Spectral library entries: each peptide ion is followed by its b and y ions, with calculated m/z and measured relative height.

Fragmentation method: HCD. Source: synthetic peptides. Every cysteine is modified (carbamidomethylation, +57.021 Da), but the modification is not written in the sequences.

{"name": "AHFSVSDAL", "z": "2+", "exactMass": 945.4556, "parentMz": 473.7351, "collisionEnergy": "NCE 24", "mzs": [132.10, 203.14, 209.10, 315.16, 318.17, 356.17, 372.67, 405.20, 408.19, 443.20, 542.27, 629.30, 744.33, 815.37], "intensities": [64, 20, 6, 2, 2, 7, 12, 1, 11, 5, 13, 9, 82, 100], "assignment": ["y1", "y2", "b2", "b6++", "y3", "b3", "b7++", "y4", "b8++", "b4", "b5", "b6", "b7", "b8"]}

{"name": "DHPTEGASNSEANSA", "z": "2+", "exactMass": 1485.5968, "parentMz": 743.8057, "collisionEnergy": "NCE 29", "mzs": [177.09, 253.09, 291.13, 350.15, 362.17, 451.19, 455.19, 491.21, 498.70, 563.23, 578.24, 580.24, 598.74, 637.26, 655.77, 699.28, 708.29, 779.32, 795.33, 909.37, 996.40, 1125.44, 1196.48, 1310.52], "intensities": [56, 100, 37, 2, 14, 9, 9, 4, 29, 31, 4, 26, 27, 11, 12, 74, 57, 5, 29, 42, 28, 65, 75, 17], "assignment": ["y2", "b2", "y3", "b3", "y4", "b4", "b9++", "y5", "b10++", "b11++", "y6", "b5", "b12++", "b6", "b13++", "b14++", "b7", "y8", "b8", "b9", "b10", "b11", "b12", "b13"]}

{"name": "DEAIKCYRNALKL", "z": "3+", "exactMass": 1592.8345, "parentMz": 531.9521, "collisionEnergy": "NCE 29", "mzs": [132.10, 245.08, 260.20, 316.11, 429.20, 519.28, 583.33, 611.29, 639.87, 667.83, 675.39, 731.88], "intensities": [100, 47, 20, 47, 3, 10, 37, 20, 20, 40, 50, 43], "assignment": ["y1", "b2", "y2", "b3", "b4", "y8++", "y9++", "b10++", "y10++", "b11++", "y11++", "b12++"]}

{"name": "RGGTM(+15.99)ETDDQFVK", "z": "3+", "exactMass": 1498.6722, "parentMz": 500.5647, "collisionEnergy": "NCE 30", "mzs": [147.11, 197.13, 214.13, 246.18, 260.12, 271.15, 324.64, 372.20, 375.17, 393.25, 490.19, 519.23, 521.31, 636.34, 648.28, 751.36, 852.41, 981.45, 1107.44], "intensities": [60, 3, 3, 25, 15, 4, 10, 93, 19, 20, 10, 78, 28, 58, 50, 100, 53, 29, 5], "assignment": ["y1", "y3++", "b2", "y2", "b5++", "b3", "b6++", "b4", "b7++", "y3", "b9++", "b5", "y4", "y5", "b6", "y6", "y7", "y8", "b10"]}